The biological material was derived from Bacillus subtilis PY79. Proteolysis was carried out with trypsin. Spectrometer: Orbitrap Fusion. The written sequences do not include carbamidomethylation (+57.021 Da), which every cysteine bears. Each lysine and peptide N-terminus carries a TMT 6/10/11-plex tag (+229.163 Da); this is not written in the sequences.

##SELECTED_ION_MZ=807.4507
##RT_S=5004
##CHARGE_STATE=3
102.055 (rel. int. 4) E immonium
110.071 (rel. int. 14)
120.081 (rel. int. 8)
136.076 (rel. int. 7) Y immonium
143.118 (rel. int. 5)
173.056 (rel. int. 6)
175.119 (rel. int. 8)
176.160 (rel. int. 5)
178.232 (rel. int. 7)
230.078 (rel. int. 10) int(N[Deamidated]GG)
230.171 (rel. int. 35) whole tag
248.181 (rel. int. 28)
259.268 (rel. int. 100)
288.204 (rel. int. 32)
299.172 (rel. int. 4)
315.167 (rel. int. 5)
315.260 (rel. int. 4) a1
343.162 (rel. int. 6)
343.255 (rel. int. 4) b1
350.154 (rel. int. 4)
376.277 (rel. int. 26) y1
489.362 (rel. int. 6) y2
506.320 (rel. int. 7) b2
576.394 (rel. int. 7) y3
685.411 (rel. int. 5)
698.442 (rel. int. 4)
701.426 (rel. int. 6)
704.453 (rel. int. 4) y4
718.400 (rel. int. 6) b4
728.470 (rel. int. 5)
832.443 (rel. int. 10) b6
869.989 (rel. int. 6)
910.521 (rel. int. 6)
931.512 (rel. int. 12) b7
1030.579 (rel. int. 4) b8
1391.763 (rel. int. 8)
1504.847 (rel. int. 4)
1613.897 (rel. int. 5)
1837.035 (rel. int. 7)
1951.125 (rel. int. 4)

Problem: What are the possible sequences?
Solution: LYPN[Deamidated]GGVVEDEVTLQSIK
Estimated confidence: 98%
Also possible: none

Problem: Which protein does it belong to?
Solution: DNA-directed RNA polymerase subunit beta (rpoB, P37870), residues 331 to 348.

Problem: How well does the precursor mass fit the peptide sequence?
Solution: Taking 807.4490 as the calculated m/z, the error equals +2.1 ppm.

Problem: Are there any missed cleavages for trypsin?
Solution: No.

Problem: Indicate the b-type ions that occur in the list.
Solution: b1, b2, b4, b6, b7 and b8.